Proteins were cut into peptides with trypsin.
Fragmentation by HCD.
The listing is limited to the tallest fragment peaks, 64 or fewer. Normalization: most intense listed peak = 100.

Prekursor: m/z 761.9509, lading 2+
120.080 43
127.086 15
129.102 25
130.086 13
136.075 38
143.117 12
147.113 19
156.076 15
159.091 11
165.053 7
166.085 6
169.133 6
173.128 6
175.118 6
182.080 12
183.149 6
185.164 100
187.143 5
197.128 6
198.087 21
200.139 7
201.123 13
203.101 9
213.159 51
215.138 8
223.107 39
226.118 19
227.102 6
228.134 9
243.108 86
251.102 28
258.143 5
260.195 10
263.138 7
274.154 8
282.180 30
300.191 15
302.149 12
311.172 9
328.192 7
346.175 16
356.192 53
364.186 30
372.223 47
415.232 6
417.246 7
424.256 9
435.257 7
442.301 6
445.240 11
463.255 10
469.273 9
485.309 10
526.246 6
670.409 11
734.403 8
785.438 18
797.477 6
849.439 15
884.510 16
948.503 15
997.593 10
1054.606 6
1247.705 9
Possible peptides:
#1 [Carbamidomethyl]-ANLIASVLAQIPQK (likely, 75%)
#2 other (long shot, 25%)
Neutral mass: 1521.887 Da
Peak annotations: 129.102 [y1-H2O], 130.086 [y1-NH3], 147.113 [y1], 243.108 [b2], 258.143 [y2-NH3], 282.180 [int. SVL-H2O], 300.191 [int. SVL], 328.192 [a3], 356.192 [b3], 372.223 [y3], 469.273 [b4], 485.309 [y4], 797.477 [y7], 1054.606 [y10]